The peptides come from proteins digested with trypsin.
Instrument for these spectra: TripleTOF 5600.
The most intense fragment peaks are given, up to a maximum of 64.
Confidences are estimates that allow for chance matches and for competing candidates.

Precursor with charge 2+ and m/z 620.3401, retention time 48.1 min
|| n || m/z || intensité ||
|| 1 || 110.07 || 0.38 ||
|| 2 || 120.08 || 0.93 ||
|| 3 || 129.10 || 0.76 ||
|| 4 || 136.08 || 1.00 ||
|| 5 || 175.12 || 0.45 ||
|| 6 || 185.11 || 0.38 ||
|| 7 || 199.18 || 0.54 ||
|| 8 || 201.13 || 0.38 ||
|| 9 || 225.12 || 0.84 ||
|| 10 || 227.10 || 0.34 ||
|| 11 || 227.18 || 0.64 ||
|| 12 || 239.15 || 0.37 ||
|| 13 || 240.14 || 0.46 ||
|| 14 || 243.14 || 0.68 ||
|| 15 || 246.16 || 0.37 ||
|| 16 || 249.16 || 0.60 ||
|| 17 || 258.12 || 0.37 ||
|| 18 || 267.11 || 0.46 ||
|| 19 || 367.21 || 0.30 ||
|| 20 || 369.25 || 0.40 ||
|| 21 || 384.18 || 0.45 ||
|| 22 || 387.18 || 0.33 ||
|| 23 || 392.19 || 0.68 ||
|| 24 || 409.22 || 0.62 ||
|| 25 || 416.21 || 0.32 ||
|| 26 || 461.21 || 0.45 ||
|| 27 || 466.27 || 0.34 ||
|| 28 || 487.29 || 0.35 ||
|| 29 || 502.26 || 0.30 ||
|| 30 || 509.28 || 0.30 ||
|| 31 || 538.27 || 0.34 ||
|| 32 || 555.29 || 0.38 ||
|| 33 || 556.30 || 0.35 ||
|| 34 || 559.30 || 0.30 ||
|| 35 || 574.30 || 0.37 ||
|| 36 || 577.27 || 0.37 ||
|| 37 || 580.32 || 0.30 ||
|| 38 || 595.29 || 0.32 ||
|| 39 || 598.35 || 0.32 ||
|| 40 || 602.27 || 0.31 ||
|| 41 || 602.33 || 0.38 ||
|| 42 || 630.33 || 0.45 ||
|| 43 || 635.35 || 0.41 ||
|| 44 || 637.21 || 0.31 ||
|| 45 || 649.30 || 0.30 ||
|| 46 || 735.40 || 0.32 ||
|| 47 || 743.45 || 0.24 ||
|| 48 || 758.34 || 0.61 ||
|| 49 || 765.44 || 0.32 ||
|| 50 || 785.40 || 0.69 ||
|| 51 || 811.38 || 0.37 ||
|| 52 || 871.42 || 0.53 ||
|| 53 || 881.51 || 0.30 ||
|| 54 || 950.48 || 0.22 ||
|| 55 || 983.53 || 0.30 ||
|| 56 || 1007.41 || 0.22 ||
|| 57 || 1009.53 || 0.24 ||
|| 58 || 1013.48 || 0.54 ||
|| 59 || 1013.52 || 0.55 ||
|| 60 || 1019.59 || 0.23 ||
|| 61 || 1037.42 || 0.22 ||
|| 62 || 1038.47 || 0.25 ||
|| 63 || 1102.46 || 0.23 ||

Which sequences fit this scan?
LIAAIYADYAR (99%)

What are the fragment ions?
136.08 (imm(Y)), 175.12 (y1), 199.18 (a2), 227.18 (b2), 246.16 (y2), 369.25 (b4), 392.19 (y3-NH3), 409.22 (y3), 555.29 (y10-NH3 2+), 577.27 (y5-H2O), 595.29 (y5), 758.34 (y6), 871.42 (y7), 1013.52 (y9)

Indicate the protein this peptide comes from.
WD repeat-containing protein 11 (Wdr11, Q8K1X1), residues 1174 to 1184.

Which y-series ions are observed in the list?
y1, y2, y3, y5, y6, y7 and y9.

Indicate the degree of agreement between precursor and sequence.
From the calculated m/z, 620.3402, an error of -0.2 ppm follows.